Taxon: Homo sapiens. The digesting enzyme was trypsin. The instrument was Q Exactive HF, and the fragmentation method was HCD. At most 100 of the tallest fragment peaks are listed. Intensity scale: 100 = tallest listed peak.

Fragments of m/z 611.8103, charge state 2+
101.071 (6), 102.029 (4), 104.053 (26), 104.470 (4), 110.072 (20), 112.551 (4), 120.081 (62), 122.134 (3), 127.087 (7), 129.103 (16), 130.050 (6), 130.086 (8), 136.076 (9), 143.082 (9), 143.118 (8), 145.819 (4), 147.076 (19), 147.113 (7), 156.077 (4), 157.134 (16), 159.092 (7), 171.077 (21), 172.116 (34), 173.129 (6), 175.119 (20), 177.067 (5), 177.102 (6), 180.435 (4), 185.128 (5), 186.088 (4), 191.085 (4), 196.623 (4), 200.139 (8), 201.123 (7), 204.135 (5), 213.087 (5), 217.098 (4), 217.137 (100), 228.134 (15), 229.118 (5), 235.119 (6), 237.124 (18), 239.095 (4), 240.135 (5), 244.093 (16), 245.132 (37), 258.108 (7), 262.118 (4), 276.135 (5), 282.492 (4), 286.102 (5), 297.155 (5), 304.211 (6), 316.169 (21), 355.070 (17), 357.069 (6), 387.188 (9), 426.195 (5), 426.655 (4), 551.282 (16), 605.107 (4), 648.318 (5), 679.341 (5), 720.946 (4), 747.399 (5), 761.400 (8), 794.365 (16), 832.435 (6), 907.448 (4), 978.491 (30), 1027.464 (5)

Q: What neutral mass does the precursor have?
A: Evaluating 2 × (m/z − 1.00728) gives 1221.606 Da.

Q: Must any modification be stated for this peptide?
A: Nope.

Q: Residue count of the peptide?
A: A total of 10 residues.

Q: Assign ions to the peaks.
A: 147.11: y1, 551.28: y4, 679.34: y5, 794.37: y6, 907.45: y7, 978.49: y8, 245.13: b2, 316.17: b3, 129.10: y1-H2O, 130.09: y1-NH3, 387.19: y3-NH3, 217.14: a2, 157.13: internal-LA-CO, 185.13: internal-LA, 201.12: internal-LD-CO, 229.12: internal-LD, 244.09: internal-DQ, 258.11: internal-QE, 276.14: internal-QF, 101.07: imm Q, 104.05: imm M, 120.08: imm F

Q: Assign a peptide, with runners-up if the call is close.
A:
* MLALDQFQEK (99%)

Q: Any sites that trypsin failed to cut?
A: Missed cleavages: none.